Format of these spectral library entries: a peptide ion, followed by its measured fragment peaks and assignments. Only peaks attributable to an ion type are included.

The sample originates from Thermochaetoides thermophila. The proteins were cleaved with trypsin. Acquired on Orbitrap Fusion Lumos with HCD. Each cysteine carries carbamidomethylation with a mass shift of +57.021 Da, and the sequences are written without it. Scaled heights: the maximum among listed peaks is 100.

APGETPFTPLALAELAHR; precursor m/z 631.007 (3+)
* mz: 183.149 rel: 9 ann: internal PL-CO
* mz: 185.128 rel: 7 ann: internal LA
* mz: 199.108 rel: 5 ann: internal TP
* mz: 211.143 rel: 11 ann: internal PL
* mz: 226.118 rel: 9 ann: b3
* mz: 245.129 rel: 7 ann: internal PF
* mz: 282.180 rel: 9 ann: internal PLA
* mz: 284.123 rel: 14 ann: internal PGE
* mz: 312.177 rel: 9 ann: y2
* mz: 346.175 rel: 15 ann: internal TPF
* mz: 348.693 rel: 10 ann: y6++
* mz: 355.161 rel: 12 ann: b4
* mz: 383.215 rel: 22 ann: y3
* mz: 385.171 rel: 15 ann: internal PGET
* mz: 405.234 rel: 10 ann: y7++
* mz: 456.208 rel: 9 ann: b5
* mz: 496.299 rel: 37 ann: y4
* mz: 545.821 rel: 24 ann: y10++
* mz: 596.345 rel: 8 ann: y11++
* mz: 607.328 rel: 21 ann: y5-H2O
* mz: 625.341 rel: 54 ann: y5
* mz: 696.378 rel: 100 ann: y6
* mz: 700.331 rel: 6 ann: b7
* mz: 709.394 rel: 6 ann: y13-H2O++
* mz: 718.405 rel: 26 ann: y13++
* mz: 768.931 rel: 10 ann: y14++
* mz: 773.383 rel: 5 ann: a8
* mz: 783.366 rel: 31 ann: b8-H2O
* mz: 801.377 rel: 36 ann: b8
* mz: 809.462 rel: 59 ann: y7
* mz: 861.961 rel: 6 ann: y16++
* mz: 880.416 rel: 8 ann: b9-H2O
* mz: 880.499 rel: 48 ann: y8
* mz: 898.431 rel: 6 ann: b9
* mz: 993.585 rel: 10 ann: y9
* mz: 1011.513 rel: 26 ann: b10
* mz: 1064.542 rel: 6 ann: b11-H2O
* mz: 1082.551 rel: 29 ann: b11
* mz: 1090.635 rel: 64 ann: y10
* mz: 1191.682 rel: 11 ann: y11
* mz: 1195.634 rel: 5 ann: b12
* mz: 1338.741 rel: 6 ann: y12
Match confidence: 85%
Competing matches: PAGETPFTPLALAELAHR, probability 15%

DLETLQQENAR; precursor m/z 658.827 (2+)
* mz: 187.144 rel: 14 ann: internal TL-CO
* mz: 201.123 rel: 87 ann: a2
* mz: 215.139 rel: 15 ann: internal TL
* mz: 229.118 rel: 51 ann: b2
* mz: 358.160 rel: 17 ann: b3
* mz: 360.198 rel: 13 ann: y3
* mz: 441.197 rel: 25 ann: b4-H2O
* mz: 459.208 rel: 19 ann: b4
* mz: 617.299 rel: 56 ann: y5
* mz: 728.331 rel: 16 ann: y6-NH3
* mz: 745.359 rel: 100 ann: y6
* mz: 858.443 rel: 54 ann: y7
* mz: 959.490 rel: 92 ann: y8
* mz: 1088.536 rel: 38 ann: y9
Match confidence: 99%